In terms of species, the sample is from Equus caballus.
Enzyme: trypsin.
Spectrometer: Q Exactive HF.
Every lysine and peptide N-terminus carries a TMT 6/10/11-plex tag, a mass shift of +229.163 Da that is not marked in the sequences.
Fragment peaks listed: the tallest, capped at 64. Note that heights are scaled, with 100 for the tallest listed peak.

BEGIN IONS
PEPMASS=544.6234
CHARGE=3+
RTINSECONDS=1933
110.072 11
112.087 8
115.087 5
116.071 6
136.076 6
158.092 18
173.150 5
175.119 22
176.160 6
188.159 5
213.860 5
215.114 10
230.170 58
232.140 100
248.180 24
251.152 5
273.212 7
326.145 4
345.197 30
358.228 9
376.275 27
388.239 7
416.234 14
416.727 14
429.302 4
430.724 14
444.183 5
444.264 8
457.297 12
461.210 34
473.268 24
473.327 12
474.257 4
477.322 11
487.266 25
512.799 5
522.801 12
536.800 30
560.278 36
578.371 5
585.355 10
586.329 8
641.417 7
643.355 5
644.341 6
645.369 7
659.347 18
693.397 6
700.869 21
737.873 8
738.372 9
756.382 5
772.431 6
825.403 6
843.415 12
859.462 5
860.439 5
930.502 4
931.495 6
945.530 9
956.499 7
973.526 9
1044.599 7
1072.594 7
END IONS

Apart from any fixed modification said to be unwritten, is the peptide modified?
No, there is none to report.

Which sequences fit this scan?
1. DRQGSSLVVGGDGR (99%)

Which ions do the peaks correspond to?
112.087 [R-NH3 immonium]; 158.092 [y1-NH3+]; 175.119 [y1+]; 215.114 [y2-NH3+]; 230.170 [whole tag]; 232.140 [y2+]; 251.152 [b2++]; 345.197 [b1+]; 430.724 [b6++]; 444.183 [y5-NH3+]; 461.210 [y5+]; 487.266 [b7++]; 536.800 [b8++]; 560.278 [y6+]; 586.329 [b9++]; 643.355 [b11++]; 644.341 [y13++]; 659.347 [y7+]; 700.869 [b12++]; 756.382 [b5-NH3+]; 772.431 [y8+]; 843.415 [b6-NH3+]; 859.462 [y9+]; 860.439 [b6+]; 945.530 [a7+]; 956.499 [b7-NH3+]; 973.526 [b7+]; 1044.599 [a8+]; 1072.594 [b8+]
Probably mixed in: GAVQM(ox)GM(ox)DTTK (3+), giving 358.228 [b2+]; 376.275 [y1+]; 457.297 [b3+]; 477.322 [y2+]; 578.371 [y3+]; 585.355 [b4+]; 693.397 [y4+]